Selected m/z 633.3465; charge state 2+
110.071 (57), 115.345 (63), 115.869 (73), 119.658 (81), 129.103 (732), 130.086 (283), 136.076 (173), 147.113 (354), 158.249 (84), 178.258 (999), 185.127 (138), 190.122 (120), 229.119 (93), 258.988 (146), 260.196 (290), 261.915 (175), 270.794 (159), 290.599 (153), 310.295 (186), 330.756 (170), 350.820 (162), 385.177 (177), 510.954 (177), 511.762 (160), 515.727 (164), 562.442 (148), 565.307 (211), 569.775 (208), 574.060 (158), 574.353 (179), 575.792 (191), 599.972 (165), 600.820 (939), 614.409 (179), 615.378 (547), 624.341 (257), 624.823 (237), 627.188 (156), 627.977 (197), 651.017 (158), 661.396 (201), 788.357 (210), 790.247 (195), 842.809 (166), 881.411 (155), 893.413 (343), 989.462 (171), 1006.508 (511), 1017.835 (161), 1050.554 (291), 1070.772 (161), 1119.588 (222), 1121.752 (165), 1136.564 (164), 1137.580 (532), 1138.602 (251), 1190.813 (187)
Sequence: KSFNQSSNLLK
P(correct): 0.99
Modified residues: none
Molecular formula: C55H92N16O18
Calculated mass: 1264.6776 Da
Intensity explained: 34%
Cleavages seen: 7 of 10
Measured neutral mass: 1264.678 Da
Order not fixed by the main ion series: F3-Q5, S7-N8
Fragment matches:
129.103  y1-H2O
130.086  y1-NH3
147.113  y1
260.196  y2
574.353  y5
624.341  precursor-H2O 2+
624.823  precursor-NH3 2+
661.396  y6
893.413  b8
989.462  b9-NH3
1006.508  b9
1050.554  y9
1119.588  b10
1137.580  y10

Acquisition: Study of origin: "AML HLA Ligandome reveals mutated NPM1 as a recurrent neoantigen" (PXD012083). Origin (species): Homo sapiens. The study profiles HLA class I and class II (HLA-DR) ligandomes of primary acute myeloid leukemia tumor samples and two AML cell lines to look for endogenous neoantigens from recurrent shared mutations such as NPM1. Thirteen patient PBMC samples were each measured three times with complementary acquisition methods on an Orbitrap Elite, and the cell lines were measured on a Fusion Lumos. Sample conditions: clinical group: acute myeloid leukemia; extract: HLA-bound peptides (immunoprecipitation). Which protease was used? None; the peptides were measured undigested. Frag. method: HCD.